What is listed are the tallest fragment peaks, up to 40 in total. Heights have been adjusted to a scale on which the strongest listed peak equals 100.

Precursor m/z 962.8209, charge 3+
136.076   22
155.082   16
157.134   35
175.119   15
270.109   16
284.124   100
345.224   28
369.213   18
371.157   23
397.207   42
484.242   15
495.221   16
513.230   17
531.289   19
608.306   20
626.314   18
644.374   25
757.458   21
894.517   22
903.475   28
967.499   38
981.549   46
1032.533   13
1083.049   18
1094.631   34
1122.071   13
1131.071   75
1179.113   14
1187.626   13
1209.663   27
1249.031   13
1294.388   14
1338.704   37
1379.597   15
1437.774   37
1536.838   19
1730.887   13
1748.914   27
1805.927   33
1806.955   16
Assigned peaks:
y(1) +R	175.119
y(3) +VA	345.224
y(5) +AD	531.289
y(6) +L	644.374
y(7) +L	757.458
y(8) +H	894.517
y(9) +S	981.549
y(10) +I	1094.631
y(11) +D	1209.663
y(12) +E	1338.704
y(13) +V	1437.774
y(14) +V	1536.838
y(16) +PD	1748.914
y(17) +G	1805.927
y(17)²⁺	903.475
y(19)²⁺ +GA	967.499
y(22)²⁺ +PTE	1131.071
y(23)²⁺ +L	1187.626
b(6)	513.230
b(7) +L	626.314
y(22)-H2O²⁺	1122.071
y(23)-NH3²⁺	1179.113
b(6)-H2O	495.221
b(7)-H2O	608.306
internal-PG	155.082
internal-GPD	270.109
internal-PGE	284.124
internal-SPGE	371.157
internal-PGEL	397.207
Peptide call: AASPGELPTEGAGPDVVEDISHLLADVAR, firm, 99%
Elemental formula: C124H200N34O45
Calculated monoisotopic mass: 2885.4407 Da
Matched intensity: 81%
Stretches of unproven order: A1-E6, P8-E10, G11-A12, P14-D15, A25-D26, V27-A28

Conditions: The sample is from Homo sapiens. Recorded for this sample: clinical group: histologically normal; time: adult; material: CD4+ T cells; extract: basic reversed-phase peptide fractionation; method: basic reversed-phase fractionation, LTQ Orbitrap Elite; fraction: 10. Fragmentation type: HCD.